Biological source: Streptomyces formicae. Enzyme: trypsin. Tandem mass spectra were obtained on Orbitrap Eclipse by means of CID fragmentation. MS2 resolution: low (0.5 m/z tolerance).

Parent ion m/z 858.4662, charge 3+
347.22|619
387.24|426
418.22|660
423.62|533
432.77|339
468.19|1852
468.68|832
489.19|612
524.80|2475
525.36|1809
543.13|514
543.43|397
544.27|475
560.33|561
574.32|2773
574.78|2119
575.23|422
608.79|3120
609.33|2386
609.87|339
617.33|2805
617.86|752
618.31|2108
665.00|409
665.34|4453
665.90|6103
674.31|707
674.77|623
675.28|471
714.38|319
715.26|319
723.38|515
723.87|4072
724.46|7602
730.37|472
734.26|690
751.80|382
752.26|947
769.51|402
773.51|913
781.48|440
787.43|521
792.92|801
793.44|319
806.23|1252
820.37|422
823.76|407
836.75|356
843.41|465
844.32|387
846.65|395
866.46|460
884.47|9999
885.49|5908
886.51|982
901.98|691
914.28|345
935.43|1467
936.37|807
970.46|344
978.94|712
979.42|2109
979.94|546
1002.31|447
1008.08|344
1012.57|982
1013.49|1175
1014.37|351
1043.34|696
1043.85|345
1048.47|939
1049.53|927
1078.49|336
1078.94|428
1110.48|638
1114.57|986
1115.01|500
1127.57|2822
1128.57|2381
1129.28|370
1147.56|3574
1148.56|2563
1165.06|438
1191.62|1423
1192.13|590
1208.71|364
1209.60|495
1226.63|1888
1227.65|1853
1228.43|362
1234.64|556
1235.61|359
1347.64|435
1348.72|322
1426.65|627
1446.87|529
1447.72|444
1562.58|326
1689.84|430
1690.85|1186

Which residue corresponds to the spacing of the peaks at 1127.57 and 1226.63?
It works out to 99.06, which fits valine (V) (residue mass 99.07).

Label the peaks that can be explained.
347.22 [y3], 418.22 [y4], 468.19 [b8^2+], 489.19 [y5], 524.80 [b9^2+], 574.32 [b10^2+], 617.33 [y7], 665.34 [b12-H2O^2+], 723.87 [b13^2+], 730.37 [y8], 769.51 [y9-H2O], 781.48 [b14^2+], 787.43 [y9], 793.44 [b6], 866.46 [y10-H2O], 884.47 [y10], 885.49 [y10 isotope], 935.43 [b8], 936.37 [b8 isotope], 979.42 [b18^2+], 1012.57 [y11], 1048.47 [b9], 1114.57 [b22^2+], 1127.57 [y12], 1128.57 [y12 isotope], 1147.56 [b10], 1148.56 [b10 isotope], 1191.62 [b24-H2O^2+ or b24-NH3^2+], 1209.60 [y13-NH3], 1226.63 [y13], 1234.64 [b11], 1235.61 [b11 isotope], 1347.64 [b12], 1348.72 [b12 isotope], 1426.65 [y15], 1446.87 [b13], 1447.72 [b13 isotope], 1689.84 [b15]

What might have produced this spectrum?
[TMTpro]-DTGGGTAALVSLVDQPGIGAAATAR
Confidence: 0.99

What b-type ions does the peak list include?
b6, b8, b9, b10, b11, b12, b13, b14, b15, b18 and b22.

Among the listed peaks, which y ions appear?
y3, y4, y5, y7, y8, y9, y10, y11, y12, y13 and y15.